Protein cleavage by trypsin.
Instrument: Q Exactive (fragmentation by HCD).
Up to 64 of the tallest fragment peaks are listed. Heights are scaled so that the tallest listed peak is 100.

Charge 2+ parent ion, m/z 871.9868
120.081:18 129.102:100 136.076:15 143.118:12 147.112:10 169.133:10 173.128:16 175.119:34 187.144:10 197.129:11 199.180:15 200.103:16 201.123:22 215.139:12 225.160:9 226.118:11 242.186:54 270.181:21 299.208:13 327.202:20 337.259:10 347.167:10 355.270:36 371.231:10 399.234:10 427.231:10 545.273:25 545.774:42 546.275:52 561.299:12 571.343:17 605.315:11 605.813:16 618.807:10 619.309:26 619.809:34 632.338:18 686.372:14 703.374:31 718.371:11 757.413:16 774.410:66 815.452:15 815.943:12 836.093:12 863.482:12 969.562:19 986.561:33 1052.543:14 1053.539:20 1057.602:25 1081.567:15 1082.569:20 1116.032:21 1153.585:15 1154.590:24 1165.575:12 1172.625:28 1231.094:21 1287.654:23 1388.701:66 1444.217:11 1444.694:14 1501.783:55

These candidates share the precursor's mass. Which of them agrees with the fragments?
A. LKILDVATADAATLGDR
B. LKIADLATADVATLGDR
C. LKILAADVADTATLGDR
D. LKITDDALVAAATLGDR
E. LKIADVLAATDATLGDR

LKITDDALVAAATLGDR (D).

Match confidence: high
Fragment assignments: 175.119 [y1]; 347.167 [y3]; 561.299 [y5]; 632.338 [y6]; 703.374 [y7]; 774.410 [y8]; 986.561 [y10]; 1057.602 [y11]; 1172.625 [y12]; 1287.654 [y13]; 1388.701 [y14]; 1501.783 [y15]; 242.186 [b2]; 355.270 [b3]; 571.343 [b5]; 686.372 [b6]; 757.413 [b7]; 969.562 [b9]; 225.160 [b2-NH3]; 337.259 [b3-H2O]; 187.144 [internal IT-CO]; 197.129 [internal IT-H2O]; 215.139 [internal IT]